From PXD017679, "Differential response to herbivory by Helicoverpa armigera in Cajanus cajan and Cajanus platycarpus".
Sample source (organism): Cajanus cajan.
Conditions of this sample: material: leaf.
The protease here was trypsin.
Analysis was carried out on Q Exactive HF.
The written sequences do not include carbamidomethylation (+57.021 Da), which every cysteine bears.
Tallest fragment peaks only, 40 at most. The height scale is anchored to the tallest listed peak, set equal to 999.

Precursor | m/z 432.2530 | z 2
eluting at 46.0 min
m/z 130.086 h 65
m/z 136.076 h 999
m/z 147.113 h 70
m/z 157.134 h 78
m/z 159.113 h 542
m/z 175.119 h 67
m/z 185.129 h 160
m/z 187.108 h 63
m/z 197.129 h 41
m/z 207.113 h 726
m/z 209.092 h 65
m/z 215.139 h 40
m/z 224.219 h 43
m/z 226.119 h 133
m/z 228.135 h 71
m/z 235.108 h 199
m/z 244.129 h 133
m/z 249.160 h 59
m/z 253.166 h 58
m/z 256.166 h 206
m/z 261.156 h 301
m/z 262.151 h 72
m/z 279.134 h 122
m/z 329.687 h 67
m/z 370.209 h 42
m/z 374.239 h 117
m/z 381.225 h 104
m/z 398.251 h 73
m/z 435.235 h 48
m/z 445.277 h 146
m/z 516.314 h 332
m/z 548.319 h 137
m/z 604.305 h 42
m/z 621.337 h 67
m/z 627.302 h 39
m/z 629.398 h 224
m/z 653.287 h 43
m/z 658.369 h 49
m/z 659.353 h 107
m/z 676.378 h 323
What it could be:
1. AYIAALNK (confidence 0.99)
PTMs: none
Chemical formula: C40H66N10O11
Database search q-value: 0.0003
Protein: 2-isopropylmalate synthase (KK1_008131, A0A151U7Z0)
Residues: 499-506
Organism: Cajanus cajan
Measured neutral mass: 862.491 Da
Ion assignments:
m/z 130.086 h 65 assignment y1-NH3
m/z 136.076 h 999 assignment immonium Y
m/z 147.113 h 70 assignment y1
m/z 157.134 h 78 assignment int IA-CO
m/z 159.113 h 542 assignment unassigned
m/z 175.119 h 67 assignment unassigned
m/z 185.129 h 160 assignment int IA
m/z 187.108 h 63 assignment unassigned
m/z 197.129 h 41 assignment unassigned
m/z 207.113 h 726 assignment a2
m/z 209.092 h 65 assignment unassigned
m/z 215.139 h 40 assignment unassigned
m/z 224.219 h 43 assignment unassigned
m/z 226.119 h 133 assignment unassigned
m/z 228.135 h 71 assignment int LN
m/z 235.108 h 199 assignment b2
m/z 244.129 h 133 assignment y2-NH3
m/z 249.160 h 59 assignment unassigned
m/z 253.166 h 58 assignment unassigned
m/z 256.166 h 206 assignment int IAA
m/z 261.156 h 301 assignment y2
m/z 262.151 h 72 assignment unassigned
m/z 279.134 h 122 assignment unassigned
m/z 329.687 h 67 assignment unassigned
m/z 370.209 h 42 assignment int AALN
m/z 374.239 h 117 assignment y3
m/z 381.225 h 104 assignment unassigned
m/z 398.251 h 73 assignment unassigned
m/z 435.235 h 48 assignment unassigned
m/z 445.277 h 146 assignment y4
m/z 516.314 h 332 assignment y5
m/z 548.319 h 137 assignment unassigned
m/z 604.305 h 42 assignment unassigned
m/z 621.337 h 67 assignment unassigned
m/z 627.302 h 39 assignment unassigned
m/z 629.398 h 224 assignment y6
m/z 653.287 h 43 assignment unassigned
m/z 658.369 h 49 assignment unassigned
m/z 659.353 h 107 assignment unassigned
m/z 676.378 h 323 assignment unassigned